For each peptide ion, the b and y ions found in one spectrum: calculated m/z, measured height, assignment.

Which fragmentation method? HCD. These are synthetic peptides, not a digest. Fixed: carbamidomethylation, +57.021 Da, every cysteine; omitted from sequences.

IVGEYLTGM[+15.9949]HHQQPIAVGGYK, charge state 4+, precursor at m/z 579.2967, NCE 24
<peaks>
147.11 2 y1
213.16 17 b2
402.73 2 y8^2
424.22 2 y4
523.29 1 y5
547.27 1 y15^3
562.29 2 b5
584.97 2 y16^3
594.32 5 y6
639.32 9 y17^3
667.85 2 y12^2
682.34 2 y18^3
701.34 100 y19^3
734.37 28 y20^3
741.37 1 y13^2
755.86 2 b13^2
769.88 7 y14^2
804.46 5 y8
820.40 11 y15^2
876.95 4 y16^2
958.48 4 y17^2
</peaks>

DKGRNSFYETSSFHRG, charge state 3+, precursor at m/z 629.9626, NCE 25
<peaks>
484.73 50 b8^2
516.27 50 y4
549.25 100 b9^2
599.78 50 b10^2
603.30 100 y5
690.33 100 y6
791.38 100 y7
822.88 50 y14^2
920.42 50 y8
</peaks>

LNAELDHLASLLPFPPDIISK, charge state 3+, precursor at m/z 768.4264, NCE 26
<peaks>
147.11 1 y1
228.13 4 b2
234.14 2 y2
299.17 1 b3
385.23 30 y7^2
458.76 2 y8^2
460.31 3 y4
489.26 3 b9^2
507.29 30 y9^2
532.77 9 b10^2
563.83 5 y10^2
589.31 8 b11^2
645.86 3 b12^2
672.39 6 y6
694.38 1 b13^2
767.92 4 b14^2
769.45 85 y7
793.38 3 b7
906.47 7 b8
916.51 10 y8
977.51 9 b9
1013.57 100 y9
1038.57 2 y19^2
1064.54 19 b10
1095.59 1 y20^2
1126.65 3 y10
1177.62 29 b11
1290.71 35 b12
1534.83 1 b14
</peaks>